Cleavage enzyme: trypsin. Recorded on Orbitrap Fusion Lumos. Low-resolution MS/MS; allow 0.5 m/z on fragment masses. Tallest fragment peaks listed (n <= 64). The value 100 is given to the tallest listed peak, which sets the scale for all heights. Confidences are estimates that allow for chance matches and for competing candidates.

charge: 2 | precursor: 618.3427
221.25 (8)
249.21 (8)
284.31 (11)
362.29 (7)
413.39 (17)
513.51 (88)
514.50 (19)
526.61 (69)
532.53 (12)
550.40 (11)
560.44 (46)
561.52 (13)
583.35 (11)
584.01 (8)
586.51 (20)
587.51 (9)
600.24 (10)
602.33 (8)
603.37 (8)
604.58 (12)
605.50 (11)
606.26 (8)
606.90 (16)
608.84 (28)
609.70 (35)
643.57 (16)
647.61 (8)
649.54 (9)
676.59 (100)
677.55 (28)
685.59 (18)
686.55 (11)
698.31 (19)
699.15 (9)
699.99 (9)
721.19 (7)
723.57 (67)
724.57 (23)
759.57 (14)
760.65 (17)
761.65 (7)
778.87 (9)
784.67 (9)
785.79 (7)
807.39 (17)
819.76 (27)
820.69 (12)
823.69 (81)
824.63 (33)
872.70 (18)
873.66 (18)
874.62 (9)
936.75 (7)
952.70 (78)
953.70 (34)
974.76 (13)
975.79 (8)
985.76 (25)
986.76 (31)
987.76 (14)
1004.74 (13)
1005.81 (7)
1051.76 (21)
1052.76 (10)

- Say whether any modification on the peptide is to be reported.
  No.

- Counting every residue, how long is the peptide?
  Peptide length = 11 residues.

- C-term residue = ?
  Arginine, i.e. R.

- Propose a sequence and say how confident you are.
  ALVEFYPLAGR
Chance of being right: 99%

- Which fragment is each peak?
  y5 513.51
y6 676.59
y7 823.69
y8 952.70
y9 1051.76
y9 2+ 526.61
b3 284.31
b4 413.39
b5 560.44
b6 723.57
b9 1004.74
b9-H2O 986.76
a5 532.53
precursor-H2O 2+ 609.70
y5 isotope 514.50
b5 isotope 561.52
y6 isotope 677.55
b6 isotope 724.57
y7 isotope 824.63
y8 isotope 953.70
b9-H2O isotope 987.76
b9 isotope 1005.81
y9 isotope 1052.76

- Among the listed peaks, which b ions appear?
  b3, b4, b5, b6 and b9.